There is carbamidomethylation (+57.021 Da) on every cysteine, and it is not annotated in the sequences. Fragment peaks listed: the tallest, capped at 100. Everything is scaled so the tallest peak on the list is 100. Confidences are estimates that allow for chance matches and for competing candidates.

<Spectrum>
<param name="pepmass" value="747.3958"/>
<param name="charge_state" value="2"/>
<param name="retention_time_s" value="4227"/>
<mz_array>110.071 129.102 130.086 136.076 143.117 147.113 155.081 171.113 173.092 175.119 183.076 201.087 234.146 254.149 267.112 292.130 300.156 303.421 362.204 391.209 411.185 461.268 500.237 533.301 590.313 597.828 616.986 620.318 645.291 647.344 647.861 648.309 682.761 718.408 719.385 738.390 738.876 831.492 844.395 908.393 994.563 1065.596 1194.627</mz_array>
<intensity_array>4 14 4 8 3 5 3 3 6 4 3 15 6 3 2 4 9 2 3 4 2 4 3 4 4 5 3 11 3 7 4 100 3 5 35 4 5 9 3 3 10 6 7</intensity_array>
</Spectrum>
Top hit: EAVEAYIKEVQSK
Estimated probability: 0.99
Modified residues: none; Elemental formula: C66H108N16O23; Calculated monoisotopic mass: 1492.7773 Da; Bonds covered: 11 of 12; Precursor neutral mass: 1492.777 Da
Fragment annotation:
| m/z | ion |
|---|---|
| 201.087 | b(2) |
| 129.102 | y(1)-H2O |
| 994.563 | y(8) |
| 300.156 | b(3) |
| 831.492 | y(7) |
| 136.076 | imm. Y |
| 1194.627 | y(10) |
| 647.344 | y(11)²⁺ |
| 1065.596 | y(9) |
| 234.146 | y(2) |
| 173.092 | a(2) |
| 738.876 | precursor-NH3²⁺ |
| 597.828 | y(10)²⁺ |
| 147.113 | y(1) |
| 718.408 | y(6) |
| 533.301 | y(9)²⁺ |
| 590.313 | y(5) |
| 461.268 | y(4) |
| 130.086 | y(1)-NH3 |
| 738.390 | precursor-H2O²⁺ |
| 362.204 | y(3) |
| 500.237 | b(5) |
| 183.076 | b(2)-H2O |
| 645.291 | b(6)-H2O |
| 411.185 | b(4)-H2O |

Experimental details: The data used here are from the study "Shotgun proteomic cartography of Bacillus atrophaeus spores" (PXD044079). The sample was obtained from Bacillus atrophaeus ATCC 9372. Sample conditions: strain: ATCC 9372; material: spores; extract: SDS-PAGE single band, trypsin digest. The proteins were cleaved with trypsin. Source instrument: Q Exactive HF.